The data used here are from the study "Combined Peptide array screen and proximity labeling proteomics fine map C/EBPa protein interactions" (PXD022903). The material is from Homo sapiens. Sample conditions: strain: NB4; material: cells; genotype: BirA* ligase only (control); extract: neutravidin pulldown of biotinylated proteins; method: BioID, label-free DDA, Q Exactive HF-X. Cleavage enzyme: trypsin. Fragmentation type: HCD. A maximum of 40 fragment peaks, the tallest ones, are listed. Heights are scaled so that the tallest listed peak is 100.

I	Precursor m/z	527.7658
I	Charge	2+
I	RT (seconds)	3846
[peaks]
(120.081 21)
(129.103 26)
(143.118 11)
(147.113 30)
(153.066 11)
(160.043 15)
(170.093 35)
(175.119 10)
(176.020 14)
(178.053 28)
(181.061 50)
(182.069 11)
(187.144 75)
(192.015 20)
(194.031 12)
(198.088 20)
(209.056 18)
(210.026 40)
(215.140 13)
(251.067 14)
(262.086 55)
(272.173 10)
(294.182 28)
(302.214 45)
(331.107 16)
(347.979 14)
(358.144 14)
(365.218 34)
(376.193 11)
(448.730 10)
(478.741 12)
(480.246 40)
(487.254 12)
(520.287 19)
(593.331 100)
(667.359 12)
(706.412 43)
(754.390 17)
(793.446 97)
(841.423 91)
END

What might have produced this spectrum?
NM[+15.9949]SIIDAFK
Reliability: near certain

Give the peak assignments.
147.113 y1 | 294.182 y2 | 365.218 y3 | 480.246 y4 | 593.331 y5 | 706.412 y6 | 793.446 y7 | 262.086 b2 | 129.103 y1-H2O | 198.088 b2-CH4SO | 331.107 b3-H2O | 120.081 F immonium

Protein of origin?
Double-strand break repair protein MRE11 (MRE11, P49959), residues 617 to 625.

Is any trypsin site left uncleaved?
Missed sites: 0.